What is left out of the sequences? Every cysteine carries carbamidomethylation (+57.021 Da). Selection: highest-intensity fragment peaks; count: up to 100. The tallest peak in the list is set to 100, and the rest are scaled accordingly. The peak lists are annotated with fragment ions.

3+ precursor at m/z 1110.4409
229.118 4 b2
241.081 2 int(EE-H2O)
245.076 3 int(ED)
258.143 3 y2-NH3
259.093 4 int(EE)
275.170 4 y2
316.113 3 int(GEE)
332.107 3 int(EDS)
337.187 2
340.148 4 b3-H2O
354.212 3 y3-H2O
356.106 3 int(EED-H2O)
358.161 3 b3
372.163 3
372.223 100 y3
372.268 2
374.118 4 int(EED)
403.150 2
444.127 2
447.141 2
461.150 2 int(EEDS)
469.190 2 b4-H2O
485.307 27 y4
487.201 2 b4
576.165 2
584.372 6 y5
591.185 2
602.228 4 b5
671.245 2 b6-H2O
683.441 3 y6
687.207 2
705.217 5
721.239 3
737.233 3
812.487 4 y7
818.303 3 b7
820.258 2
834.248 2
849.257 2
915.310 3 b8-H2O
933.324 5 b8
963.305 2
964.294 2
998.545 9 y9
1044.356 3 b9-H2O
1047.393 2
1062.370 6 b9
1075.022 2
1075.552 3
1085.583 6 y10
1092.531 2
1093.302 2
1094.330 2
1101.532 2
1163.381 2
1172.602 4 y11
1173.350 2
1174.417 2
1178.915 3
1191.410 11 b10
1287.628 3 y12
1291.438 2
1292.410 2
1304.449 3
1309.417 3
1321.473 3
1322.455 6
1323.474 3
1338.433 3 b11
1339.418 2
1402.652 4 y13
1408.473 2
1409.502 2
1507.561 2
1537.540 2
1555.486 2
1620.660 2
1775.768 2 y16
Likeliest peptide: EVEEDSEDEEM(+15.99)SEDEEDDSSGEEVVIPQK
Conf.: firm
Other possibilities: nothing close
PTMs: oxidation on M11
Intensity explained: 72%
Protein match: Nucleolin (Ncl, A0A8C2QPD9)
Neutral mass: 3328.301 Da
Stretches of unproven order: E1-V2, S6-E7, S12-E13, D14-E16, G21-E22, Q28-K29

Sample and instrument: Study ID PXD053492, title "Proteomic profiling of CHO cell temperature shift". Organism: Cricetulus griseus. Experimental condition: strain: CHO-K1 (monoclonal antibody producing); material: cells; medium: SFM-II; treatment: temperature shift to 31 °C. Proteins were proteolysed with trypsin. The instrument was Orbitrap Eclipse, and the fragmentation method was HCD.